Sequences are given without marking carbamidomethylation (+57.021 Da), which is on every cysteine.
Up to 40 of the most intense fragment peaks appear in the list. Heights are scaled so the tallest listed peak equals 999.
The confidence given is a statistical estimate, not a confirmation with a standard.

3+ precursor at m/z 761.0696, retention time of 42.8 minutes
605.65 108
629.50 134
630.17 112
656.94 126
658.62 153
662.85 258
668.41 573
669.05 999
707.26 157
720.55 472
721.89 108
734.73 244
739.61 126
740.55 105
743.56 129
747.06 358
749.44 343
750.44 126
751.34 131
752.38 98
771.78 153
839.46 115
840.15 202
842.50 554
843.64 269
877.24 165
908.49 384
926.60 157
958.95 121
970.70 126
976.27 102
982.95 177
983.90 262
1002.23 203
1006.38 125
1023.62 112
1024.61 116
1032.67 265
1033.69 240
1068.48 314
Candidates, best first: {"YDSTHYKETWKALEVLVAK": "almost certain, 99%"}
Elemental formula: C106H161N25O31
Calculated mass: 2280.1790 Da
Mass error: +3.5 ppm
Cleavages seen: 12 of 18
Protein match: Aldo-keto reductase family 1 member A1 (Akr1a1, Q9JII6)
Location: 135-153
Taxon: Mus musculus
Precursor neutral mass: 2280.187 Da
Peak labels: y6 at 658.62, y7 at 771.78, y8 at 842.50, y9 at 970.70, y11(2+) at 629.50, y15(2+) at 908.49, y16(2+) at 958.95, y17(2+) at 1002.23, b8 at 1024.61, b11(2+) at 720.55, b14(2+) at 877.24, b15(2+) at 926.60, b17(2+) at 1032.67, b18(2+) at 1068.48, b12-H2O(2+) at 747.06, b6-H2O or y13-H2O(2+) at 749.44, y8+i at 843.64

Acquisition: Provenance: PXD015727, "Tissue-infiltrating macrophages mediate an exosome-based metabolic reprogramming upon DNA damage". This sample is of Mus musculus origin. Sample details: run type: fraction series; material: bone marrow-derived macrophage conditioned medium; medium: serum-free medium; time: 24 hours culture; extract: SDS-PAGE gel slices, in-gel trypsin digest. The digestion used trypsin. Instrument | LTQ Orbitrap. Expect fragment mass errors of up to 0.5 m/z.